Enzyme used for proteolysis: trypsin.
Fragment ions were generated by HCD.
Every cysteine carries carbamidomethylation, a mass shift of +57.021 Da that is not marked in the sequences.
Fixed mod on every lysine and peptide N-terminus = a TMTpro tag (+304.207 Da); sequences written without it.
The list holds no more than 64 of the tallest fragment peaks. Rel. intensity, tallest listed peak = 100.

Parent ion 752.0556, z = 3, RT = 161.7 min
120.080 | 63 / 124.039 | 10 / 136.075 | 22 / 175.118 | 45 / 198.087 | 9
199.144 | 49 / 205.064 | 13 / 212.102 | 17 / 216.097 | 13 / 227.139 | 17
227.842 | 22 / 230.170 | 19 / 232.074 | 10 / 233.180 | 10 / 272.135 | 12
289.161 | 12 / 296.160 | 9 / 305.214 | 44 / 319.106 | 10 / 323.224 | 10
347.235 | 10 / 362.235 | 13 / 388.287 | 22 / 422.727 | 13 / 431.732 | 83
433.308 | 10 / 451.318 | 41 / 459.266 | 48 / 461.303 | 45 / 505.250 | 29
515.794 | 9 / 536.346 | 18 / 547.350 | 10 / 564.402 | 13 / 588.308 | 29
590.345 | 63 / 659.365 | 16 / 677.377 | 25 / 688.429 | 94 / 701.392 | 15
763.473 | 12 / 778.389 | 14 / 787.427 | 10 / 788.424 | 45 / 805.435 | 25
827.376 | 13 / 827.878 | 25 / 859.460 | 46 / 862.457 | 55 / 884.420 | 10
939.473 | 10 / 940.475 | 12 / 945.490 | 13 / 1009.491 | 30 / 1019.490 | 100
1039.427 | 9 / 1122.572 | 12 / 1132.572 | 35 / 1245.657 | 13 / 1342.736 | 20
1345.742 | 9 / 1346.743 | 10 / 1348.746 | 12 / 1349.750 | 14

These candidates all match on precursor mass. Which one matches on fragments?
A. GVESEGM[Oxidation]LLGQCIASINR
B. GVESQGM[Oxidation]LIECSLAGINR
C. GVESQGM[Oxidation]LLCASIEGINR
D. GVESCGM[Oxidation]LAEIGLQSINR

It's C: GVESQGM[Oxidation]LLCASIEGINR. b and y ion matches: 6 for A, 14 for B, 18 for C and 7 for D.

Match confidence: high
Marked peaks: 175.118 [y_1] | 198.087 [int(SQ-18)] | 205.064 [int(GM[Oxidation])] | 216.097 [int(SQ)] | 232.074 [int(CA)] | 272.135 [y_2-17] | 289.161 [y_2] | 305.214 [tag ion] | 319.106 [int(CAS)] | 362.235 [b_1] | 433.308 [a_2] | 459.266 [y_4] | 461.303 [b_2] | 588.308 [y_5] | 590.345 [b_3] | 659.365 [b_4-18] | 677.377 [b_4] | 701.392 [y_6] | 787.427 [b_5-18] | 788.424 [y_7] | 805.435 [b_5] | 859.460 [y_8] | 862.457 [b_6] | 945.490 [b_7-64] | 1009.491 [b_7] | 1019.490 [y_9] | 1122.572 [b_8] | 1132.572 [y_10] | 1245.657 [y_11]